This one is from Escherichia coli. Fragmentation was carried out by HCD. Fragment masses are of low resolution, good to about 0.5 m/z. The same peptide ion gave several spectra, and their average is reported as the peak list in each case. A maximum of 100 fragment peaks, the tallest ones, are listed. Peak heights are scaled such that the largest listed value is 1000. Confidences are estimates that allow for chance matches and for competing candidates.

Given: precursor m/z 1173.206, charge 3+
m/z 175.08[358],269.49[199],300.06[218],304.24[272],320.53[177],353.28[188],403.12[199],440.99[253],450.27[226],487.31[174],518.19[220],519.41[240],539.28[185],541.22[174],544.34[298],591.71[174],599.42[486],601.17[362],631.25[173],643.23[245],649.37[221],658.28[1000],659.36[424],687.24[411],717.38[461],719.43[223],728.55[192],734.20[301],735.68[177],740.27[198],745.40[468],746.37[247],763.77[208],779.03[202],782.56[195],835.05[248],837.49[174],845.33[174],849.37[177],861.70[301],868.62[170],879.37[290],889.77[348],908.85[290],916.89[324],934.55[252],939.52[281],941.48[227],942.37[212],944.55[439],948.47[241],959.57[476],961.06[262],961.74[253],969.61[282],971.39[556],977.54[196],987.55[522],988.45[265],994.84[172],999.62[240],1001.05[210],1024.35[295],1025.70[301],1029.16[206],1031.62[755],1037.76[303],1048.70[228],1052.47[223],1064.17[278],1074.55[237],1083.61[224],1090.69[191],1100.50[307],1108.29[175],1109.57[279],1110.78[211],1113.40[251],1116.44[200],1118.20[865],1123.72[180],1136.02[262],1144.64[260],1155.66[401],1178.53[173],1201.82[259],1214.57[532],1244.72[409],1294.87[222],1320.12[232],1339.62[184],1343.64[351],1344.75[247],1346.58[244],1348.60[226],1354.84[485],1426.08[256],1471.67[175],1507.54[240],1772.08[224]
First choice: TDDSVMIDAVELESEAAAQAQENINQSPWAER - very likely
Modifications: none; Elemental formula: C146H229N41O58S; Monoisotopic mass: 3516.5951 Da; Bonds covered: 12 of 31; From protein: tRNA1(Val) (adenine(37)-N6)-methyltransferase (yfiC, P31825); Residues: 66-97; Residues whose order the peaks leave open: T1-V5, I7-A9, V10-A20, N25-Q26, P28-A30
Fragment matches: 175.08 -> y1, 304.24 -> y2, 518.19 -> b5, 631.25 -> b6-H2O, 649.37 -> b6, 658.28 -> y5, 659.36 -> y5 M+1, 745.40 -> y6, 746.37 -> y6 M+1, 849.37 -> a8, 948.47 -> b9, 987.55 -> y8, 1100.50 -> y9, 1214.57 -> y10, 1343.64 -> y11, 1344.75 -> y11 M+1, 1471.67 -> y12